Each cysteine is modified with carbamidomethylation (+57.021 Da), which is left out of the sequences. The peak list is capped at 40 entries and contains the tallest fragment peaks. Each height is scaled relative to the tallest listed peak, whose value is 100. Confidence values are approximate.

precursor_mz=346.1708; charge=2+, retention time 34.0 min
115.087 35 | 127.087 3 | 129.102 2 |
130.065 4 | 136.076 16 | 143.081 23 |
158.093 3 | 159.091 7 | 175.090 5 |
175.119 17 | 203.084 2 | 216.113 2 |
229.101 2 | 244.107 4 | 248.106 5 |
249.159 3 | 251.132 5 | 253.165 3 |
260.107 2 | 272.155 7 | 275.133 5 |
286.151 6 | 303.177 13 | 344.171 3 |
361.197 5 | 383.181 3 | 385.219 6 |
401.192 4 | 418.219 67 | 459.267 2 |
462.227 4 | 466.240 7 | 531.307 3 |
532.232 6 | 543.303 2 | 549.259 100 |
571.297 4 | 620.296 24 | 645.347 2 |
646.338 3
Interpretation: AAMGWR (99%)
PTMs: none; Calculated mass: 690.3272 Da; Intensity explained: 75%; Source protein: Inositol 1,4,5-trisphosphate-gated calcium channel ITPR2 (ITPR2, Q14571); Organism: Homo sapiens; Measured neutral mass: 690.327 Da
Fragment ions: 175.119 = y1; 361.197 = y2; 418.219 = y3; 549.259 = y4; 275.133 = y4++; 620.296 = y5; 143.081 = b2; 158.093 = y1-NH3; 344.171 = y2-NH3; 401.192 = y3-NH3; 532.232 = y4-NH3; 115.087 = a2; 175.090 = internal AM-CO; 203.084 = internal AM; 216.113 = internal GW-CO; 244.107 = internal GW; 260.107 = internal AMG; 159.091 = imm W

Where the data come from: The biological material was derived from Homo sapiens. The enzyme used for digestion was trypsin. Tandem mass spectra were obtained by HCD.